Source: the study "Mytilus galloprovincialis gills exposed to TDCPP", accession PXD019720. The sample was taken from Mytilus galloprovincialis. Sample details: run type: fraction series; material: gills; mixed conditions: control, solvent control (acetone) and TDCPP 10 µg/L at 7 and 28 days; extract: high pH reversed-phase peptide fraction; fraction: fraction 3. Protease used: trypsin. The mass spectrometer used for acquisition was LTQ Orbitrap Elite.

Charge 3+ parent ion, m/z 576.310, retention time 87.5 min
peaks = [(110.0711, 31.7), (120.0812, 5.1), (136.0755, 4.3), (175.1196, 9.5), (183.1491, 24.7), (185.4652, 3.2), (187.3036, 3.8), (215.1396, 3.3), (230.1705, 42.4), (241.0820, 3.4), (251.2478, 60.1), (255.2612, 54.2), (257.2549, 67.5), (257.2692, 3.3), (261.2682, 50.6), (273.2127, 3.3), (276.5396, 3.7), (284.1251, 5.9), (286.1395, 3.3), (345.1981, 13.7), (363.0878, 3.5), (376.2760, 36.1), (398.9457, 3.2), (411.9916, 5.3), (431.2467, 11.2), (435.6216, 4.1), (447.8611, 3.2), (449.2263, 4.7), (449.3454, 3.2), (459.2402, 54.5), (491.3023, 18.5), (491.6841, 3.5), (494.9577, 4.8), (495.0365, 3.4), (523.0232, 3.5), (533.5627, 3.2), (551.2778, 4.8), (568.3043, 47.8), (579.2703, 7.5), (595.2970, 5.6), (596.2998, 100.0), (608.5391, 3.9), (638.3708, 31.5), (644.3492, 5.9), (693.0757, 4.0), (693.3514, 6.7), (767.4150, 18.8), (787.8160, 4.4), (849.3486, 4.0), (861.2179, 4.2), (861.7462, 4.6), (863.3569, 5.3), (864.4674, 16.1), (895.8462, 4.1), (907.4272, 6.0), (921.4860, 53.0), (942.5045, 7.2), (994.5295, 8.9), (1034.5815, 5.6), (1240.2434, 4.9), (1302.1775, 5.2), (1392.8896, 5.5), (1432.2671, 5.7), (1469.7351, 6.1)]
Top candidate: [TMT6plex]-DNHPIGPEFDK[TMT6plex]
Chance of being right: 0.99
Modifications: a TMT 6/10/11-plex tag on the N-terminus and a TMT 6/10/11-plex tag on K11
Elemental formula: C72[13C]8H121N17[15N]2O23
Theoretical neutral mass: 1725.9092 Da
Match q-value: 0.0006
Neutral mass: 1725.908 Da
Order taken from the database: none
Peak annotations: 596.2998 is b3, 459.2402 is b2, 921.4860 is y6, 568.3043 is a3, 230.1705 is tag ion, 376.2760 is y1, 110.0711 is immonium H, 638.3708 is y3, 767.4150 is y4, 491.3023 is y2, 864.4674 is y5, 345.1981 is b1, 431.2467 is a2, 579.2703 is b3-NH3, 942.5045 is b7-H2O, 693.3514 is b4, 284.1251 is int GPE, 1034.5815 is y7, 120.0812 is immonium F